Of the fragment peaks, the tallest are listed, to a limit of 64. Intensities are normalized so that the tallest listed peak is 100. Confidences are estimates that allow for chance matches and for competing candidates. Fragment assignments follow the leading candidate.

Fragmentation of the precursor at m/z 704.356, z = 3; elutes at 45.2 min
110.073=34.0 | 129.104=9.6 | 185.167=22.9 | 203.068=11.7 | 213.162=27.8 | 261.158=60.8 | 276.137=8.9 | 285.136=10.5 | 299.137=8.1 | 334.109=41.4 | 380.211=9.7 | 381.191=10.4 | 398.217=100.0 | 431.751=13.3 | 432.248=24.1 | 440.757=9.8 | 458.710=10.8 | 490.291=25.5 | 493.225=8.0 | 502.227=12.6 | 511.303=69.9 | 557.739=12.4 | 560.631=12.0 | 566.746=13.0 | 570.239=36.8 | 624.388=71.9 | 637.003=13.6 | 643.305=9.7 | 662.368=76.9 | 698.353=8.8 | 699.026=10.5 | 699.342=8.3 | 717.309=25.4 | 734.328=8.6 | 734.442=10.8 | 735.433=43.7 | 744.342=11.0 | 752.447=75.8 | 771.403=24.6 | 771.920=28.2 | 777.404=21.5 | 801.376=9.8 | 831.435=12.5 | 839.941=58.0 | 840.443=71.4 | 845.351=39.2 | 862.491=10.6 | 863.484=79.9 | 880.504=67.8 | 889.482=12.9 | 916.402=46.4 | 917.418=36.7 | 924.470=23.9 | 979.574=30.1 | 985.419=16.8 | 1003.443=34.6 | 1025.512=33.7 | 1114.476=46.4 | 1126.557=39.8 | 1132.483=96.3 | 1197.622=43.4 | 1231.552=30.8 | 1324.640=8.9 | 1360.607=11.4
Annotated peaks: 261.158 y2, 398.217 y3, 511.303 y4, 624.388 y5, 752.447 y6, 880.504 y7, 440.757 y7++, 979.574 y8, 490.291 y8++, 839.941 y14++, 889.482 y15++, 637.003 y16+++, 203.068 b2, 334.109 b3, 570.239 b5, 717.309 b6, 916.402 b8, 458.710 b8++, 1003.443 b9, 502.227 b9++, 1132.483 b10, 566.746 b10++, 1231.552 b11, 744.342 b13++, 129.104 y1-H2O, 381.191 y3-NH3, 863.484 y7-NH3, 432.248 y7-NH3++, 831.435 y14-NH3++, 985.419 b9-H2O, 1114.476 b10-H2O, 557.739 b10-H2O++, 698.353 parent-H2O+++, 276.137 internal FQ, 285.136 internal HF, 110.073 H immonium, 840.443 y14++ M+1
Likeliest peptide: SDMVHFQASEVQQLLHNK, 99%
PTMs: none; Molecular formula: C91H143N27O29S; Intensity explained: 69%; Cleavages seen: 14 of 17; Organism: Homo sapiens; Observed mass: 2110.046 Da; Order taken from the database: S1-D2, Q7-A8, N17-K18

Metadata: Organism of origin: Homo sapiens. Protein digestion was performed with trypsin. Fragmented by HCD.